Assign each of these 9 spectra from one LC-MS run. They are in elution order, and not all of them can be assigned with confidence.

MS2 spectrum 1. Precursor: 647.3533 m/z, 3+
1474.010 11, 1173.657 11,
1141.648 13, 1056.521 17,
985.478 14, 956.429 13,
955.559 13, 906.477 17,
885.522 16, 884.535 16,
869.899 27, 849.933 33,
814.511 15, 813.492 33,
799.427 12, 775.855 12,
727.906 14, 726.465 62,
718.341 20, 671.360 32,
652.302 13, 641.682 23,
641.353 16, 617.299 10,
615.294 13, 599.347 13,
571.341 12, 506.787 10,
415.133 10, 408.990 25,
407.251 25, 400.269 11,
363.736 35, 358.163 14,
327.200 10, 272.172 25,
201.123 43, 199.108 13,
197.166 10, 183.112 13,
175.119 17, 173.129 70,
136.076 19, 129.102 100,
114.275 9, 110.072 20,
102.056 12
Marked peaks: 175.119 = y(1), 272.172 = y(2), 400.269 = y(3), 1141.648 = y(11), 671.360 = y(13)^2+, 727.906 = y(14)^2+, 849.933 = y(16)^2+, 906.477 = y(17)^2+, 599.347 = b(5), 799.427 = b(7), 641.353 = precursor-H2O^3+, 641.682 = precursor-NH3^3+, 358.163 = internal LDE, 102.056 = imm. E
Shortlist: {"KLDEIAEEAAASP(+15.99)AKKPR": "35%", "something else": "65%"}

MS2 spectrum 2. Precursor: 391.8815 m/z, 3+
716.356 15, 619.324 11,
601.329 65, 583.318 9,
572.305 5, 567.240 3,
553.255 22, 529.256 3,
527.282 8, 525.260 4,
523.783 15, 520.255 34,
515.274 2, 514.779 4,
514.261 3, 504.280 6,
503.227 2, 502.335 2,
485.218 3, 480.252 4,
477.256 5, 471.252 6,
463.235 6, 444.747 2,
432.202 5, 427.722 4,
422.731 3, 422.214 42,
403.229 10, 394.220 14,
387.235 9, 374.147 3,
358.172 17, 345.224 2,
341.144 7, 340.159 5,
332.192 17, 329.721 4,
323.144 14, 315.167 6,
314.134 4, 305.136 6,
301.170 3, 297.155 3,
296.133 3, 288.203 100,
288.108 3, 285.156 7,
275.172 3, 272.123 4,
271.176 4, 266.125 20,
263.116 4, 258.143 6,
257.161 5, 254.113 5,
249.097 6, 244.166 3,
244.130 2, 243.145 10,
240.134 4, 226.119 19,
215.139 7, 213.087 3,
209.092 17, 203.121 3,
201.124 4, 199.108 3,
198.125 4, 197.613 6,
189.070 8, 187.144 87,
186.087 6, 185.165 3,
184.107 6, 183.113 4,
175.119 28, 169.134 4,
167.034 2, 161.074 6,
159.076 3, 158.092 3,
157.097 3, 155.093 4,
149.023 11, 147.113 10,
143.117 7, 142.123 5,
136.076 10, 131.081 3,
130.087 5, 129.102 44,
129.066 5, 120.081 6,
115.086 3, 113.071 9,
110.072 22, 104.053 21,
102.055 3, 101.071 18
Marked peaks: 175.119 = y(1), 288.203 = y(2), 403.229 = y(3), 504.280 = y(4), 601.329 = y(5), 301.170 = y(5)^2+, 716.356 = y(6), 422.731 = y(7)^2+, 215.139 = b(2), 572.305 = b(5), 158.092 = y(1)-NH3, 271.176 = y(2)-NH3, 244.130 = y(4)-NH3^2+, 583.318 = y(5)-H2O, 527.282 = y(9)-H2O^2+, 187.144 = a(2), 314.134 = internal DPT, 358.172 = internal NKD
Shortlist: {"TLNKDPTDIR with an M+1 precursor": "99%"}

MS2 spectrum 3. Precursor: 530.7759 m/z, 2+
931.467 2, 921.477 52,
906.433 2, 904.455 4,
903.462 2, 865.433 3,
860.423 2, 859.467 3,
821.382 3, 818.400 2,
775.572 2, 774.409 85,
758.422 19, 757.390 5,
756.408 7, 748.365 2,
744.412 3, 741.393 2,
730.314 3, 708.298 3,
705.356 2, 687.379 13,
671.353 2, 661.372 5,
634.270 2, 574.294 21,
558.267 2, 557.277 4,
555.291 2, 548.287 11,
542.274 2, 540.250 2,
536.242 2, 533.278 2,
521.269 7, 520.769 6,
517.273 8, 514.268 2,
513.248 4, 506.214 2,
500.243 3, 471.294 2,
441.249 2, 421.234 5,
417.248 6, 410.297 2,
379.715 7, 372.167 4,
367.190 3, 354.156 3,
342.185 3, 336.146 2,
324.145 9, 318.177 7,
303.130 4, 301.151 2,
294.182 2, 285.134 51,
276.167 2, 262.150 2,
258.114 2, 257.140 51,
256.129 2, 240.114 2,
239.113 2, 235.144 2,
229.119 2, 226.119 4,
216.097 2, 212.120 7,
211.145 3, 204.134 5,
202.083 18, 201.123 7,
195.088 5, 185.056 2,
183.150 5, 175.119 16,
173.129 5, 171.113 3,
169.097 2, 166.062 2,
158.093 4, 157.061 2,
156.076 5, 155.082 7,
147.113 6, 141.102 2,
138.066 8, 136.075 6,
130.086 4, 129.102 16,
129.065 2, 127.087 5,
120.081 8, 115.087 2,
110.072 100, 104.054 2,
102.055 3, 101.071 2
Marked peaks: 175.119 = y(1), 262.150 = y(2), 517.273 = y(5), 574.294 = y(6), 687.379 = y(7), 774.409 = y(8), 921.477 = y(9), 285.134 = b(2), 372.167 = b(3), 542.274 = b(5), 158.093 = y(1)-NH3, 500.243 = y(5)-NH3, 757.390 = y(8)-NH3, 903.462 = y(9)-H2O, 904.455 = y(9)-NH3, 354.156 = b(3)-H2O, 257.140 = a(2), 520.769 = precursor-H2O^2+, 127.087 = internal GP-CO, 141.102 = internal PA-CO, 155.082 = internal GP, 169.097 = internal PA, 171.113 = internal LG, 173.129 = internal SL-CO, 201.123 = internal SL, 226.119 = internal GPA, 256.129 = internal PAS, 110.072 = imm. H, 120.081 = imm. F, 521.269 = precursor-H2O^2+ isotope
Shortlist: {"HFSLGPASSR with an M+2 precursor": "99%"}

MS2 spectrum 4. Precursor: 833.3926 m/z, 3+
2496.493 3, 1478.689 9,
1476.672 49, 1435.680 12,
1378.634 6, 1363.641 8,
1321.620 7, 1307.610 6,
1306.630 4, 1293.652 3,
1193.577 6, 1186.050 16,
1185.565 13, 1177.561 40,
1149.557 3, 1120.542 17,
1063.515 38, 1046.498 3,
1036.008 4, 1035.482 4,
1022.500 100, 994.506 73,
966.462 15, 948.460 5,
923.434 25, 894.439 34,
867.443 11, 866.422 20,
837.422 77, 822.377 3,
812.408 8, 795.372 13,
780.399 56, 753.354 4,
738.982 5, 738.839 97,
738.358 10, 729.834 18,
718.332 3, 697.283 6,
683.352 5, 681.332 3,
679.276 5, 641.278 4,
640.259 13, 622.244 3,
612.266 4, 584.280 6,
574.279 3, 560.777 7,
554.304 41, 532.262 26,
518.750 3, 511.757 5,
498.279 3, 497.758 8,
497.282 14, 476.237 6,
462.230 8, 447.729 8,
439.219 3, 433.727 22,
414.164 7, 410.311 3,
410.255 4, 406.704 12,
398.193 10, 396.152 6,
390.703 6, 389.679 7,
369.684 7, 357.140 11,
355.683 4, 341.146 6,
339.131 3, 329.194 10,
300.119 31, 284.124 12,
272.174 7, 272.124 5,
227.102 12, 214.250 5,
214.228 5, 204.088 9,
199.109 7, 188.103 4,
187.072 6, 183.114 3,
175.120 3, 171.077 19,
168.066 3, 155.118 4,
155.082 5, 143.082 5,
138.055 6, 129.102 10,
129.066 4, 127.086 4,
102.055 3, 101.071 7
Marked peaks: 175.120 = y(1), 272.174 = y(2), 329.194 = y(3), 497.282 = y(5), 554.304 = y(6), 1193.577 = y(13), 1476.672 = y(16), 738.839 = y(16)^2+, 1036.008 = y(22)^2+, 1185.565 = y(25)^2+, 129.066 = b(2), 584.280 = b(6), 738.358 = b(8), 369.684 = b(8)^2+, 866.422 = b(9), 923.434 = b(10), 1022.500 = b(11), 511.757 = b(11)^2+, 729.834 = y(16)-H2O^2+, 1120.542 = y(24)-NH3^2+, 101.071 = a(2), 994.506 = a(11), 284.124 = internal PGE, 300.119 = internal P(+15.99)GE, 341.146 = internal GPEG, 102.055 = imm. E
Shortlist: {"GAP(+15.99)GERGPQGVPGESGPEGPDGPAGPR": "70%", "something else": "30%"}

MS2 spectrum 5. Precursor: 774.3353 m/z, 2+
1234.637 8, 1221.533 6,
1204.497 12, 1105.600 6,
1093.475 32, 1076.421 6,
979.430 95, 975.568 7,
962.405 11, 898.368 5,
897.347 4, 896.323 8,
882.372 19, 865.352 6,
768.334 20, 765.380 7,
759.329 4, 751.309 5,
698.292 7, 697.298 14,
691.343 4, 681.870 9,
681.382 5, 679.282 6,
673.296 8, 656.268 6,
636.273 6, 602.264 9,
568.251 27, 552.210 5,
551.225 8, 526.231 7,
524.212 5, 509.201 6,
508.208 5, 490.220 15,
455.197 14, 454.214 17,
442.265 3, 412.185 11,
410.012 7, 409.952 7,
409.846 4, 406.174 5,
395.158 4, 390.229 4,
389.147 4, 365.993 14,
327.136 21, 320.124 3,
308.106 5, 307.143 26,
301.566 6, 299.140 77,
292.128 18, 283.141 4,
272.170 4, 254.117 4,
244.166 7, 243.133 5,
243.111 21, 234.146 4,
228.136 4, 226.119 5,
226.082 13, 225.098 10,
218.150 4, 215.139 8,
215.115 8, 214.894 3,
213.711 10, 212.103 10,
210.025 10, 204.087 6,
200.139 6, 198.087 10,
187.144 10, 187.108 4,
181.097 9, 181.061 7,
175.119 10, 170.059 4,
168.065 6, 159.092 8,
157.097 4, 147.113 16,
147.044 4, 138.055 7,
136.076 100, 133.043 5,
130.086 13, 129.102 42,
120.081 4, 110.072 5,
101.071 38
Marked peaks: 147.113 = y(1), 307.143 = y(2), 454.214 = y(3), 568.251 = y(4), 697.298 = y(5), 768.334 = y(6), 882.372 = y(7), 979.430 = y(8), 490.220 = y(8)^2+, 1093.475 = y(9), 1221.533 = y(10), 327.136 = b(2), 455.197 = b(3), 129.102 = y(1)-H2O, 130.086 = y(1)-NH3, 679.282 = y(5)-H2O, 751.309 = y(6)-NH3, 865.352 = y(7)-NH3, 1204.497 = y(10)-NH3, 602.264 = y(10)-H2O^2+, 551.225 = b(4)-H2O, 552.210 = b(4)-NH3, 962.405 = b(8)-H2O, 299.140 = a(2), 212.103 = internal NP, 215.115 = internal QN-CO, 243.111 = internal QN, 283.141 = internal PNA, 292.128 = internal YQ, 308.106 = internal FC(+57.02), 406.174 = internal YQN, 412.185 = internal PNAE, 673.296 = internal PNAENF, 101.071 = imm. Q, 120.081 = imm. F, 133.043 = imm. C(cam), 136.076 = imm. Y
Shortlist: {"YYQNPNAENFC(+57.02)K": "99%"}
Specificity: one end was not made by the enzyme

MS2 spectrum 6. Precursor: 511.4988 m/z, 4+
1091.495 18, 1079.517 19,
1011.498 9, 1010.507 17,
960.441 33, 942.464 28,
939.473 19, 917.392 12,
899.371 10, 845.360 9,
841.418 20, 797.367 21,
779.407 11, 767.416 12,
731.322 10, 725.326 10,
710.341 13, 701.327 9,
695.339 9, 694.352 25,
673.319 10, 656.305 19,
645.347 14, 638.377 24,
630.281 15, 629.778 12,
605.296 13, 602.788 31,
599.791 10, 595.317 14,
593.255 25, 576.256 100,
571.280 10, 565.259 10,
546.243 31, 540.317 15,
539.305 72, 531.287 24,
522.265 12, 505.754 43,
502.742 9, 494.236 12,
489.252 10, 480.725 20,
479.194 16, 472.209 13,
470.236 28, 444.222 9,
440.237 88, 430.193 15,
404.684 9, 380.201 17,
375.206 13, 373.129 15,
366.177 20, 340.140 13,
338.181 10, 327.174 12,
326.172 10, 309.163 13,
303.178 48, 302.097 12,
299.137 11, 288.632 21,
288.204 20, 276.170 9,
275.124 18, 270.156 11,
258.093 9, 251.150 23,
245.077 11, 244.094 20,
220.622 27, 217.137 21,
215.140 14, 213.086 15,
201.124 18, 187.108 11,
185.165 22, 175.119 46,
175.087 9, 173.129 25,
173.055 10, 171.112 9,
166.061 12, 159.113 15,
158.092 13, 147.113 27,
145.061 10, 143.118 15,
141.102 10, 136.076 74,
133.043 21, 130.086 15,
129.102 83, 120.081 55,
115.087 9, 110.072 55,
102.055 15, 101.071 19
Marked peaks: 175.119 = y(1), 303.178 = y(3), 440.237 = y(4), 220.622 = y(4)^2+, 539.305 = y(5), 270.156 = y(5)^2+, 638.377 = y(6), 767.416 = y(7), 939.473 = y(9), 470.236 = y(9)^2+, 1010.507 = y(10), 505.754 = y(10)^2+, 375.206 = y(7)-H2O^2+, 444.222 = b(4)-NH3, 656.305 = b(6)-NH3, 629.778 = b(12)-H2O^2+, 101.071 = a(1), 158.092 = a(2), 244.094 = internal AGD, 302.097 = internal GDE, 102.055 = imm. E, 110.072 = imm. H, 120.081 = imm. F, 133.043 = imm. C(cam), 630.281 = b(12)-H2O^2+ isotope
Shortlist: {"QGFKPDC(+57.02)TVAGDEVVHGAR": "99%"}

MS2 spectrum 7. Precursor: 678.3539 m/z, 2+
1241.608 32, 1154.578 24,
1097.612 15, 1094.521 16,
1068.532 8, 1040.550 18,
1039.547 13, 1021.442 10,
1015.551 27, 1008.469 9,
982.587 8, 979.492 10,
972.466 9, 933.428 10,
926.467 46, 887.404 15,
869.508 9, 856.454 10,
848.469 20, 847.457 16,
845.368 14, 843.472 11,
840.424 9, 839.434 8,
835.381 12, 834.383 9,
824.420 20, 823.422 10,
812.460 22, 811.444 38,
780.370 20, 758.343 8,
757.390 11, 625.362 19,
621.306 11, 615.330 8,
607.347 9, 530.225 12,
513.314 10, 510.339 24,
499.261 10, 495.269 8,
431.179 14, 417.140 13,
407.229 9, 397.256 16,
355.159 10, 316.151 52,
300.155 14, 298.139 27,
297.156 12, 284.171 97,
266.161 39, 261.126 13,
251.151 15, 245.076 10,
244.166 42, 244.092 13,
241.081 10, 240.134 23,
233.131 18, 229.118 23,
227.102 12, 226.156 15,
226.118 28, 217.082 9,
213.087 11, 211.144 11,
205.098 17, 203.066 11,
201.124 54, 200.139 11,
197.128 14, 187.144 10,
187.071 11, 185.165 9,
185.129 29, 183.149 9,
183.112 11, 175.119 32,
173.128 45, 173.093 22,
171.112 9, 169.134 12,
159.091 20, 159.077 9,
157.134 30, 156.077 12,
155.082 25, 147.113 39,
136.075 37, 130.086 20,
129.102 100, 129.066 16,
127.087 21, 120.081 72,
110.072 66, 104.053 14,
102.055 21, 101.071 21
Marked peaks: 147.113 = y(1), 284.171 = y(2), 397.256 = y(3), 510.339 = y(4), 625.362 = y(5), 811.444 = y(6), 926.467 = y(7), 1039.547 = y(8), 1154.578 = y(9), 1241.608 = y(10), 621.306 = y(10)^2+, 201.124 = b(2), 316.151 = b(3), 845.368 = b(7), 129.102 = y(1)-H2O, 130.086 = y(1)-NH3, 266.161 = y(2)-H2O, 607.347 = y(5)-H2O, 183.112 = b(2)-H2O, 298.139 = b(3)-H2O, 173.128 = a(2), 417.140 = internal DWD, 431.179 = internal SDLD, 530.225 = internal DLDW, 110.072 = imm. H, 159.091 = imm. W, 1040.550 = y(8) isotope
Shortlist: {"ISDLDWDLIHK with an M+1 precursor": "99%"}

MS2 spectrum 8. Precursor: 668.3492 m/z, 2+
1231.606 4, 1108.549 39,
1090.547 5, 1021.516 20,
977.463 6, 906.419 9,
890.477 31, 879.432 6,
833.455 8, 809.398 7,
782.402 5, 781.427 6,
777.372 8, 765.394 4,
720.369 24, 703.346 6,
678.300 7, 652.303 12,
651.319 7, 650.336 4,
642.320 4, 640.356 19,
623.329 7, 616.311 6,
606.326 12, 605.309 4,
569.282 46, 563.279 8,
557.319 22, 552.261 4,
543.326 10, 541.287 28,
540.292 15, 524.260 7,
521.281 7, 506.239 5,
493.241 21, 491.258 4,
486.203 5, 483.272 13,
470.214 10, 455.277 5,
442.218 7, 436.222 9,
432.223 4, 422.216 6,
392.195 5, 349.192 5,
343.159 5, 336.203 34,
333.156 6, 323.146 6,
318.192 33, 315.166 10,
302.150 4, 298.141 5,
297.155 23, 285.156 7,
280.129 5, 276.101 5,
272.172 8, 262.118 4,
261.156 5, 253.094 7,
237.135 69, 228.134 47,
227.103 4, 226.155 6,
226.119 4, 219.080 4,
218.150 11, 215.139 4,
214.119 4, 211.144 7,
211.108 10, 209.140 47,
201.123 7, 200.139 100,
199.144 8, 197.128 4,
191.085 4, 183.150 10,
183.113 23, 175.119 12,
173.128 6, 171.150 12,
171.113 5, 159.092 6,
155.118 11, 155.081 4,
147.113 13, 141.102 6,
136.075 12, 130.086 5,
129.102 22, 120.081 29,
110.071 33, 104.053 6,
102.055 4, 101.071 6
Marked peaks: 147.113 = y(1), 218.150 = y(2), 349.192 = y(3), 436.222 = y(4), 493.241 = y(5), 606.326 = y(6), 720.369 = y(7), 833.455 = y(8), 890.477 = y(9), 1021.516 = y(10), 1108.549 = y(11), 228.134 = b(2), 315.166 = b(3), 616.311 = b(6), 129.102 = y(1)-H2O, 130.086 = y(1)-NH3, 201.123 = y(2)-NH3, 703.346 = y(7)-NH3, 1090.547 = y(11)-H2O, 211.108 = b(2)-NH3, 297.155 = b(3)-H2O, 298.141 = b(3)-NH3, 486.203 = b(5)-NH3, 200.139 = a(2), 276.101 = internal SMG, 285.156 = internal GIN, 104.053 = imm. M
Shortlist: {"NLSMGINLGSMAK": "90%"}

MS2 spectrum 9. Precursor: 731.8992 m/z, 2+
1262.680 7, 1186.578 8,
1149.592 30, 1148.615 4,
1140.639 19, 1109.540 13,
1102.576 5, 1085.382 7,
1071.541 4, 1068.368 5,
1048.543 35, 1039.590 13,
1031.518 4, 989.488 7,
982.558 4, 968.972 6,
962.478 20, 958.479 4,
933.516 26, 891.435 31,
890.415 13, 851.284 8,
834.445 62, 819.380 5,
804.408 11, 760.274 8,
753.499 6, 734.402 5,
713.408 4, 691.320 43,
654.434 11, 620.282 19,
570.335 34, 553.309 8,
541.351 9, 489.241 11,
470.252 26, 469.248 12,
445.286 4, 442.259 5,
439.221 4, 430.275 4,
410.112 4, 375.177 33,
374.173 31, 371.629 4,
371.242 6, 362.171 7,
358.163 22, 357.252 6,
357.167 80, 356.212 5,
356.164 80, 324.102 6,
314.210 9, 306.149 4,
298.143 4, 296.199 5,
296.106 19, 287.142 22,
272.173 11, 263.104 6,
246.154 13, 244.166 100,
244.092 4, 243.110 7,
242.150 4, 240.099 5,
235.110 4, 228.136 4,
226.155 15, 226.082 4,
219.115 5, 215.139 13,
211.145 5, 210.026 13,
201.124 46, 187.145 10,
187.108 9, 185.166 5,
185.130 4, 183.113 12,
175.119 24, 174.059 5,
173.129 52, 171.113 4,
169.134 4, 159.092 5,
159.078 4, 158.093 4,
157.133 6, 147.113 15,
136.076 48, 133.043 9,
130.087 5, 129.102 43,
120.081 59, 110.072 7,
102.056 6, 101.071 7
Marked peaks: 175.119 = y(1), 246.154 = y(2), 570.335 = y(5), 834.445 = y(7), 933.516 = y(8), 1048.543 = y(9), 1149.592 = y(10), 1262.680 = y(11), 201.124 = b(2), 314.210 = b(3), 158.093 = y(1)-NH3, 553.309 = y(5)-NH3, 1031.518 = y(9)-NH3, 183.113 = b(2)-H2O, 296.199 = b(3)-H2O, 173.129 = a(2), 362.171 = internal TYP, 136.076 = imm. Y
Shortlist: {"SILTN(+0.98)VTYPNLAR": "99%"}

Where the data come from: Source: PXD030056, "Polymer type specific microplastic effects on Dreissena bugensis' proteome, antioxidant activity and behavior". Taxonomy: Dreissena rostriformis bugensis. Digestive gland lysed in urea/thiourea/CHAPS buffer, sonicated, reduced, alkylated and trypsin-digested in solution; nano-LC on PepMap C18 (50 cm) with 170 min gradient; Q Exactive HF-X data-dependent acquisition, top 15. The sample: material: digestive gland. Peptides were generated by digestion with trypsin. Instrument used: Q Exactive HF-X.